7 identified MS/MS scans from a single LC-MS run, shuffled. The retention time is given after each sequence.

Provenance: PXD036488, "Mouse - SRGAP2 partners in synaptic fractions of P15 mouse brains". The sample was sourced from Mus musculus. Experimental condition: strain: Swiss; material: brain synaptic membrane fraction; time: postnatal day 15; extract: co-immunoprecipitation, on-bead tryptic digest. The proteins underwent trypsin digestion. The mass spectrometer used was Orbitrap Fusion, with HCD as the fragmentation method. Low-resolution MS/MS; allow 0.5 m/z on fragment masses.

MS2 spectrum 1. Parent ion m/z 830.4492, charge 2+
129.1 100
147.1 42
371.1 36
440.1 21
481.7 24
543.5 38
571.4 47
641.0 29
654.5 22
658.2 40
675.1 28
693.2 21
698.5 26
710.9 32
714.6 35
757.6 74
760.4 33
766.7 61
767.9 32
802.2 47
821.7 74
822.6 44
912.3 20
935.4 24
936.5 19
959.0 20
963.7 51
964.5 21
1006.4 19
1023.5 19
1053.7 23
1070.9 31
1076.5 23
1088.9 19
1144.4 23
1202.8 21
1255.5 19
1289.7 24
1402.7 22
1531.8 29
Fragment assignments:
- y1 +K, 147.1
- y6, 760.4
- y10, 1202.8
- y11 +S, 1289.7
- y12 +L, 1402.7
- y13 +E, 1531.8
- y13++, 766.7
- b3 +KEL, 371.1
- b6 +SAE, 658.2
- y1-H2O, 129.1
- b4-H2O, 440.1
- b12++ or y12-H2O++, 693.2
- b13++ or y13-H2O++, 757.6
- parent-H2O++, 821.7
Best match: KELSAEELSQRLEK (prob. 99%)
Eluted at 25.5 min

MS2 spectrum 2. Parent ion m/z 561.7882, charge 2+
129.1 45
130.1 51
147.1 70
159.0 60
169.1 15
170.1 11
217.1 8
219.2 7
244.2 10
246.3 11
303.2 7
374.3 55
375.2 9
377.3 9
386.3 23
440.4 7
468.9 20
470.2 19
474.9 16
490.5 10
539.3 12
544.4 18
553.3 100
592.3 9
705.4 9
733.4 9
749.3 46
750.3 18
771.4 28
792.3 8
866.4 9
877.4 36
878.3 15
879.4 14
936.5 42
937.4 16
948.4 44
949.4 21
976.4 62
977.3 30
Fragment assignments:
- y1 +K, 147.1
- y2 +V, 246.3
- y4 +AG, 374.3
- y8, 879.4
- y8++, 440.4
- y9 +G, 936.5
- y9++, 468.9
- b2 +WG, 244.2
- b6, 749.3
- b8 +AG, 877.4
- b9 +V, 976.4
- y1-H2O, 129.1
- y1-NH3, 130.1
- y4 M+1, 375.2
- b6 M+1, 750.3
- b8 M+1, 878.3
- y9 M+1, 937.4
- b9 M+1, 977.3
Best match: WGSFRDAGVK (prob. 98%)
Eluted at 23.0 min

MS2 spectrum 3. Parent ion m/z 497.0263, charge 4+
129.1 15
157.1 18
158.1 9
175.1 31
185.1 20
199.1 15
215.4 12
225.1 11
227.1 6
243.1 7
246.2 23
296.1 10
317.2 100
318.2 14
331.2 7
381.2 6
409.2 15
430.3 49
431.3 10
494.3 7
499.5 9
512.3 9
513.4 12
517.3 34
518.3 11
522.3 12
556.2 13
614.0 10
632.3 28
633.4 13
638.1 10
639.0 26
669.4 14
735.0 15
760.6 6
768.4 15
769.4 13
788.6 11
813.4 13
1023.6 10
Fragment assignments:
- y1 +R, 175.1
- y2 +A, 246.2
- y3 +A, 317.2
- y4 +L, 430.3
- y5 +S, 517.3
- y6 +D, 632.3
- y7 +Q, 760.6
- b2 +LA, 185.1
- b4 +SH, 409.2
- b5 +I, 522.3
- b6 +F, 669.4
- b7 +V, 768.4
- b9++ +KE, 513.4
- b13++, 735.0
- a5, 494.3
- y1-H2O or a2, 157.1
- y4 M+1, 431.3
- y5 M+1, 518.3
- y6 M+1, 633.4
Best match: LASHIFVKEISQDSLAAR (prob. 99%)
Eluted at 38.4 min

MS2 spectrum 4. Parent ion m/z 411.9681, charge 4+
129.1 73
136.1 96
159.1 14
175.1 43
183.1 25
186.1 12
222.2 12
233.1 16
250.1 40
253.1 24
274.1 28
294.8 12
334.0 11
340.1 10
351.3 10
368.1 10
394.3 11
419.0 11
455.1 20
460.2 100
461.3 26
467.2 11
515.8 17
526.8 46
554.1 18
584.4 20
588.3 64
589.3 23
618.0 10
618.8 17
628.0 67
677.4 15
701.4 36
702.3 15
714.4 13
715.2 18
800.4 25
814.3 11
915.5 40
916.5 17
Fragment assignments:
- y1 +R, 175.1
- y2 +V, 274.1
- y3 +W, 460.2
- y4 +K, 588.3
- y4++, 294.8
- y5 +I, 701.4
- y5++, 351.3
- y6 +V, 800.4
- y7 +D, 915.5
- y8++ +H, 526.8
- y10++ +SD, 628.0
- y10+++, 419.0
- y10-H2O++, 618.8
- b11-H2O++, 677.4
- y9++ or b10-H2O++, 584.4
- Y immonium, 136.1
- W immonium, 159.1
- y3 M+1, 461.3
- y4 M+1, 589.3
- y5 M+1, 702.3
- y7 M+1, 916.5
Best match: LNYSDHDVIKWVR (prob. 99%)
Eluted at 38.8 min

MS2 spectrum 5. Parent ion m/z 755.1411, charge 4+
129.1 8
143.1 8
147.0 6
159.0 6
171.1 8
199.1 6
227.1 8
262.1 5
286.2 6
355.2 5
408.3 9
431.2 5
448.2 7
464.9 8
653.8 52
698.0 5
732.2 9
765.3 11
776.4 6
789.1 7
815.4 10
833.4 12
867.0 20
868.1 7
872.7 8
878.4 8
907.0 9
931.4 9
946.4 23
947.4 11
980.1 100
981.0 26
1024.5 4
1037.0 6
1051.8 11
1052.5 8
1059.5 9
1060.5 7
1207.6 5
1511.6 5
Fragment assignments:
- y1 +K, 147.0
- y2 +D, 262.1
- y3 +W, 448.2
- y7, 878.4
- y13++, 789.1
- y15++ +GV, 867.0
- y16++ +E, 931.4
- y17++ +P, 980.1
- y17+++, 653.8
- y18++ +I, 1037.0
- b2 +AV, 171.1
- b8, 833.4
- b9 +L, 946.4
- b10 +I, 1059.5
- y1-H2O, 129.1
- y3-NH3, 431.2
- b8-H2O, 815.4
- b8-H2O++, 408.3
- b9-H2O++, 464.9
- a2, 143.1
- y12++ or b7, 732.2
- W immonium, 159.0
- b9 M+1, 947.4
- b10 M+1, 1060.5
Best match: AVGKDNFTLIPEGVNGIEERMTVVWDK (prob. 99%)
Eluted at 83.7 min

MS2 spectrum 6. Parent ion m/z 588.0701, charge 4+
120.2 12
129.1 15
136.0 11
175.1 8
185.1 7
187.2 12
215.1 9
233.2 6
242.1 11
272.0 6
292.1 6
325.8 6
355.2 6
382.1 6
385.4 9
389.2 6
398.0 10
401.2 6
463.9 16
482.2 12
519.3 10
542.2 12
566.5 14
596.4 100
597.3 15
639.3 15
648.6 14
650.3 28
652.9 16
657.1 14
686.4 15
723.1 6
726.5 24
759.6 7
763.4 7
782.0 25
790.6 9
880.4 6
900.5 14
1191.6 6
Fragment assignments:
- y1 +R, 175.1
- y5, 650.3
- y5++, 325.8
- y6 +L, 763.4
- y7 +H, 900.5
- y8++ +H, 519.3
- y10 +PG, 1191.6
- y10++, 596.4
- y10+++, 398.0
- y11++ +I, 652.9
- y12++ +F, 726.5
- y13++ +Q, 790.6
- b6-H2O, 639.3
- b8-H2O, 880.4
- b12++ or b6, 657.1
- F immonium, 120.2
Best match: QGTLEQLQFIPGHHLPQHLR (prob. 99%)
Eluted at 42.2 min

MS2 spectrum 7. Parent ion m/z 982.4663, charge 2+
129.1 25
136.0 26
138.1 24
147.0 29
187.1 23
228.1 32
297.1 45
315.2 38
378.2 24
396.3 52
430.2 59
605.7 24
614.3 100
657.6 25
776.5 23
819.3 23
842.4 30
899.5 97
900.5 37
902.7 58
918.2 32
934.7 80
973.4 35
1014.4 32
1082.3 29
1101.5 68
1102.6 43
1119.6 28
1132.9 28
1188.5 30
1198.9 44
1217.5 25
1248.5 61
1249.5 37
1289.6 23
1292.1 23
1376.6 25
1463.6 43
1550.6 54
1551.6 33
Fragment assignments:
- y4, 430.2
- y6 +PS, 614.3
- y8 +PM, 842.4
- y9 +G, 899.5
- y10 +D, 1014.4
- y11 +S, 1101.5
- y12 +F, 1248.5
- y13 +Q, 1376.6
- y14 +S, 1463.6
- y15 +S, 1550.6
- b2 +IN, 228.1
- b3 +S, 315.2
- b3-H2O, 297.1
- b4-H2O, 396.3
- parent-H2O++, 973.4
- y9 M+1, 900.5
- y11 M+1, 1102.6
- y12 M+1, 1249.5
- y15 M+1, 1551.6
Best match: INSVSSQFSDGPMPSPSAR (prob. 99%)
Eluted at 43.5 min